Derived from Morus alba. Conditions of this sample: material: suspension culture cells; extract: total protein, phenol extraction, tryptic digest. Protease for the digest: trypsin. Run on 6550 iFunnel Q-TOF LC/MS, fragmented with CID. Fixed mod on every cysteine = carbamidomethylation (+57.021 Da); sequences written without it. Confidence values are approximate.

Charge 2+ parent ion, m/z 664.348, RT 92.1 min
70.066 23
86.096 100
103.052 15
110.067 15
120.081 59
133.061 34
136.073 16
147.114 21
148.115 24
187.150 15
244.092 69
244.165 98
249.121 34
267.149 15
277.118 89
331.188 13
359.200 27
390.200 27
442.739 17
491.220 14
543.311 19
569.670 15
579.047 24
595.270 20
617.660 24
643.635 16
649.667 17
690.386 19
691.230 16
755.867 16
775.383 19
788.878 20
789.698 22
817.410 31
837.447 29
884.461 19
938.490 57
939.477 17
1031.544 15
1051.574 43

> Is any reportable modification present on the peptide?
No, none to report.

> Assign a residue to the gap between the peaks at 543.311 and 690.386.
The spacing comes out at 147.075. That corresponds to phenylalanine (F), residue mass 147.068.

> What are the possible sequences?
1. FELTFFALDPK 0.99

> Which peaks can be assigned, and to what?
[(147.114, "y1"), (244.165, "y2"), (543.311, "y5"), (690.386, "y6"), (837.447, "y7"), (938.490, "y8"), (1051.574, "y9"), (277.118, "b2"), (390.200, "b3"), (249.121, "a2"), (70.066, "immonium P"), (86.096, "immonium L/I"), (120.081, "immonium F")]

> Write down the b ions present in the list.
b2 and b3.

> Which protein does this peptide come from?
argininosuccinate synthase (L484_002180, W9S1K2, Morus notabilis), residues 139 to 149.